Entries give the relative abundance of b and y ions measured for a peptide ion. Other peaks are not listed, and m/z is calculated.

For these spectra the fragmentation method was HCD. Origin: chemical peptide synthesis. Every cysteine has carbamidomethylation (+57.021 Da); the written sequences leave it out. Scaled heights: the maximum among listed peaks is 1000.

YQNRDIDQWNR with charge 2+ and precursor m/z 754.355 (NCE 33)
1333.59	83 (b10)
1033.47	167 (b8)
946.44	167 (y7)
905.41	1000 (b7)
831.41	167 (y6)
718.33	167 (y5)
677.30	167 (b5)
603.30	1000 (y4)
292.13	167 (b2)
175.12	333 (y1)

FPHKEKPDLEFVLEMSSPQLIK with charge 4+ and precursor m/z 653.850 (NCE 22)
1177.10	21 (b20^2)
1120.56	43 (b19^2)
1032.54	128 (y9)
1008.00	21 (b17^2)
964.48	64 (b16^2)
923.49	21 (y16^2)
920.97	128 (b15^2)
903.50	255 (y8)
855.45	1000 (b14^2)
822.76	21 (b21^3)
790.93	532 (b13^2)
785.07	85 (b20^3)
772.46	511 (y7)
747.37	43 (b19^3)
734.39	702 (b12^2)
684.85	128 (b11^2)
643.33	64 (b16^3)
614.31	43 (b15^3)
611.32	21 (b10^2)
598.39	362 (y5)
573.32	43 (y10^2)
570.63	213 (b14^3)
527.62	64 (b13^3)
516.77	21 (y9^2)
490.25	21 (b8^2)
489.93	43 (b12^3)
452.25	106 (y8^2)
386.73	21 (y7^2)
343.22	43 (y6^2)
299.70	43 (y5^2)
260.20	43 (y2)
147.11	85 (y1)

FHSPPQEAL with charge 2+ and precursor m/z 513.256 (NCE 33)
894.41	240 (b8)
823.37	610 (b7)
694.33	840 (b6)
654.35	40 (y6)
566.27	280 (b5)
469.22	270 (b4)
412.19	340 (b7^2)
372.17	250 (b3)
347.67	400 (b6^2)
332.18	40 (y3)
285.13	360 (b2)
283.64	130 (b5^2)
203.14	680 (y2)
132.10	1000 (y1)

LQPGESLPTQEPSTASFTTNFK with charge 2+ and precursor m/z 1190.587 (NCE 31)
1855.91	30 (y17)
1655.79	970 (y15)
1558.74	80 (y14)
1457.69	70 (y13)
1364.67	30 (b13)
1329.63	250 (y12)
1200.59	1000 (y11)
1180.58	30 (b11)
1070.02	530 (y20^2)
1016.50	50 (y9)
915.46	110 (y8)
884.94	40 (y16^2)
844.42	230 (y7)
828.40	190 (y15^2)
757.39	120 (y6)
725.38	240 (b7)
612.30	70 (b6)
610.32	160 (y5)
525.27	20 (b5)
509.27	120 (y4)
408.22	110 (y3)
294.18	70 (y2)
242.15	220 (b2)
147.11	40 (y1)

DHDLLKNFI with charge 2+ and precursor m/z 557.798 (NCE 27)
983.49	88 (b8)
862.50	397 (y7)
836.43	206 (b7)
747.48	147 (y6)
722.38	162 (b6)
634.39	177 (y5)
594.29	441 (b5)
521.31	221 (y4)
500.28	235 (y8^2)
492.25	603 (b8^2)
481.20	441 (b4)
418.72	132 (b7^2)
393.21	59 (y3)
368.12	382 (b3)
361.70	44 (b6^2)
279.17	368 (y2)
261.16	29 (y4^2)
253.09	1000 (b2)
132.10	177 (y1)

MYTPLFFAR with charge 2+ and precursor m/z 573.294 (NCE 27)
1014.54	110 (y8)
851.48	460 (y7)
750.43	1000 (y6)
653.38	120 (y5)
540.29	200 (y4)
426.24	260 (y7^2)
396.16	290 (b3)
393.22	70 (y3)
375.72	360 (y6^2)
295.11	460 (b2)
246.16	20 (y2)
175.12	20 (y1)

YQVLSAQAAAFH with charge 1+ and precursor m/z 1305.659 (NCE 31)
1150.59	150 (b11)
1014.54	160 (y10)
1003.52	280 (b10)
932.48	380 (b9)
915.47	430 (y9)
861.45	350 (b8)
802.38	480 (y8)
790.41	170 (b7)
715.35	570 (y7)
662.35	320 (b6)
644.32	470 (y6)
516.26	780 (y5)
504.28	450 (b4)
445.22	680 (y4)
391.20	990 (b3)
374.18	530 (y3)
303.15	520 (y2)
292.13	1000 (b2)
156.08	880 (y1)

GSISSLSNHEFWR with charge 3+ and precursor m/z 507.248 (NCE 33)
1175.56	30 (y9)
1088.53	60 (y8)
975.44	300 (y7)
888.41	150 (y6)
774.37	200 (y5)
688.34	100 (y11^2)
637.31	270 (y4)
631.80	1000 (y10^2)
588.28	390 (y9^2)
580.27	40 (b11^2)
544.77	240 (y8^2)
508.27	180 (y3)
488.23	270 (y7^2)
444.71	70 (y6^2)
387.69	110 (y5^2)
361.20	80 (y2)
345.18	30 (b4)
258.14	30 (b3)
175.12	160 (y1)
145.06	90 (b2)

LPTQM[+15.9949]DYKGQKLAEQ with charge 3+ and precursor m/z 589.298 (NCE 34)
1326.64	30 (y11)
1179.60	50 (y10)
1064.57	60 (y9)
901.51	100 (y8)
865.38	20 (b7)
826.90	310 (y14^2)
810.41	30 (b14^2)
778.37	370 (y13^2)
773.42	470 (y7)
745.89	40 (b13^2)
727.85	100 (y12^2)
716.39	40 (y6)
702.31	170 (b6)
663.82	130 (y11^2)
653.83	140 (b11^2)
590.30	20 (y10^2)
588.34	150 (y5)
587.29	30 (b5)
532.79	300 (y9^2)
460.24	90 (y4)
451.26	110 (y8^2)
440.25	40 (b4)
347.16	80 (y3)
312.19	40 (b3)
276.12	120 (y2)
211.14	160 (b2)
147.08	1000 (y1)

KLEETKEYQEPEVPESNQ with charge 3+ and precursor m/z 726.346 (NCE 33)
1278.62	180 (b10)
1149.58	80 (b9)
1021.52	60 (b8)
1015.98	20 (b17^2)
915.44	30 (b15^2)
899.41	10 (y8)
858.46	70 (b7)
850.92	10 (b14^2)
802.40	440 (b13^2)
752.86	530 (b12^2)
729.41	80 (b6)
688.34	180 (b11^2)
673.32	30 (y6)
639.81	160 (b10^2)
601.32	120 (b5)
574.25	440 (y5)
500.27	100 (b4)
477.19	10 (y4)
371.23	100 (b3)
348.15	160 (y3)
261.12	290 (y2)
242.19	100 (b2)
147.08	1000 (y1)

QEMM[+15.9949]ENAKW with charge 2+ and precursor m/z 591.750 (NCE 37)
1054.43	45 (y8)
978.40	23 (b8)
925.39	182 (y7)
794.35	273 (y6)
647.31	318 (y5)
536.18	45 (b4)
518.27	250 (y4)
489.70	68 (b8^2)
404.23	250 (y3)
397.68	23 (y6^2)
389.15	182 (b3)
333.19	1000 (y2)
258.11	409 (b2)
205.10	682 (y1)

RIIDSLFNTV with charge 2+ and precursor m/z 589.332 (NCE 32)
1060.58	40 (b9)
959.53	520 (b8)
845.49	780 (b7)
698.42	1000 (b6)
585.34	270 (b5)
530.79	120 (b9^2)
498.30	230 (b4)
423.25	20 (b7^2)
383.28	60 (b3)
349.71	10 (b6^2)
333.18	30 (y3)
270.19	20 (b2)
219.13	300 (y2)
118.09	60 (y1)